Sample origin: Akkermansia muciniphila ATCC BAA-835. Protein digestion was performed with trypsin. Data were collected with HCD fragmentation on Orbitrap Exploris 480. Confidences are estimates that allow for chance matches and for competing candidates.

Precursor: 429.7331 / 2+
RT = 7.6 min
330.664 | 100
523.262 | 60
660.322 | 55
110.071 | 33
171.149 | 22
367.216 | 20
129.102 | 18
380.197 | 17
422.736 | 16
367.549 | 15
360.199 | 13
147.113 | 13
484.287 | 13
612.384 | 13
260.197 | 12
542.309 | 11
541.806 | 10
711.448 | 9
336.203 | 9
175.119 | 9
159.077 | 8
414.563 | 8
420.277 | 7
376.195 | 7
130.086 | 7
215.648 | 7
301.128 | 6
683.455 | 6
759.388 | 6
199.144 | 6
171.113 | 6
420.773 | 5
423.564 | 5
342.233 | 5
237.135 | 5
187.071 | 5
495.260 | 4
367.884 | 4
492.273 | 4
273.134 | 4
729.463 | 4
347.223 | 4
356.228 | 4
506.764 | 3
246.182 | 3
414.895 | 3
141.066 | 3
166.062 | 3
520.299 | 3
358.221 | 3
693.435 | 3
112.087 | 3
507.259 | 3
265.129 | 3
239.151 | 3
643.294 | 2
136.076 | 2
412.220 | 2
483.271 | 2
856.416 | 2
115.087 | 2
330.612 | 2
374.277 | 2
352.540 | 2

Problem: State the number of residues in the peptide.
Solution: The peptide has 7 residues.

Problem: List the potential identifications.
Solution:
#1 VVHYQGR	99%

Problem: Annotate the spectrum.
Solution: 175.119 = y1, 360.199 = y3, 523.262 = y4, 660.322 = y5, 330.664 = y5++, 759.388 = y6, 380.197 = y6++, 199.144 = b2, 336.203 = b3, 643.294 = y5-NH3, 171.149 = a2, 237.135 = int(VH), 273.134 = int(HY-CO), 301.128 = int(HY), 110.071 = imm(H), 112.087 = imm(R-NH3), 136.076 = imm(Y)

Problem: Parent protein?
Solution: Inosine-5'-monophosphate dehydrogenase (guaB, B2UQ38), residues 373 to 379.

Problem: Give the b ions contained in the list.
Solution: b2 and b3.